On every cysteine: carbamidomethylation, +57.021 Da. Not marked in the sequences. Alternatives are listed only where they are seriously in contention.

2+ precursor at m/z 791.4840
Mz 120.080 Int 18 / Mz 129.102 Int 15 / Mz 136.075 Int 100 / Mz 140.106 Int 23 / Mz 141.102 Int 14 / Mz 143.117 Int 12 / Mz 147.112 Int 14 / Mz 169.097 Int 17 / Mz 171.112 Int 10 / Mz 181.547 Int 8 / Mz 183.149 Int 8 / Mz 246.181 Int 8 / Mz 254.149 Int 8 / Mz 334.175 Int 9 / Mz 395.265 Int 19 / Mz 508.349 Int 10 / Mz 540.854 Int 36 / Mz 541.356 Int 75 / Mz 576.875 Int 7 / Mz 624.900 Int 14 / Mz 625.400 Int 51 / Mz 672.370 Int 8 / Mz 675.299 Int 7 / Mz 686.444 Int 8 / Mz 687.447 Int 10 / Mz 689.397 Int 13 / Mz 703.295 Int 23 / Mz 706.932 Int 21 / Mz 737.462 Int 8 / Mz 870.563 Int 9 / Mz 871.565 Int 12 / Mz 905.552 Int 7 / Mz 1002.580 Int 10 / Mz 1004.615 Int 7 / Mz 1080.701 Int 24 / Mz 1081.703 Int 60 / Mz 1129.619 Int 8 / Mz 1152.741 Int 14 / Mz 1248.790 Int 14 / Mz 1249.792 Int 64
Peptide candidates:
- GLYPAPLK(prop)IIDVVK (0.90)
PTMs: propionylation on K8 | Monoisotopic mass: 1580.9542 Da | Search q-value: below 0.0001 | Protein's organism: Homo sapiens | Neutral mass: 1580.953 Da
Interpreted peaks: 136.08 is imm. Y, 540.85 is y9++, 1080.70 is y9, 395.27 is internal PLK(prop), 129.10 is y1-H2O, 147.11 is y1, 1248.79 is y11, 624.90 is y11++, 143.12 is a2, 171.11 is b2, 508.35 is internal PLK(prop)I, 870.56 is y7, 334.18 is b3, 246.18 is y2, 686.44 is y6

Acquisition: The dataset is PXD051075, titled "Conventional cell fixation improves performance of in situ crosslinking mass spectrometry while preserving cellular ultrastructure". Species listed for the study: Escherichia coli and Homo sapiens. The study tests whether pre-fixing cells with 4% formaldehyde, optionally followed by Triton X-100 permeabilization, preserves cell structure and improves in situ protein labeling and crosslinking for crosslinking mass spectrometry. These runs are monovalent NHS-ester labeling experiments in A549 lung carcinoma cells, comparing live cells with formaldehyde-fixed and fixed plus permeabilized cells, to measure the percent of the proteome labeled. Live, formaldehyde-fixed or fixed+permeabilized A549 cells labeled with 1 mM NHS ester for 30 min, Tris-quenched, formaldehyde reversed by boiling, SP3 cleanup, trypsin digest, C18 ZipTip; nanoLC C18 50 cm, Orbitrap Eclipse DDA stepped HCD. Conditions of this sample: strain: A549; material: cells; treatment: 4% formaldehyde fixation; dose: 1 mM labeling reagent; time: 30 min labeling; medium: Ham's F-12K with 10% FBS. The digesting enzyme was trypsin. Measured on Orbitrap Eclipse (HCD).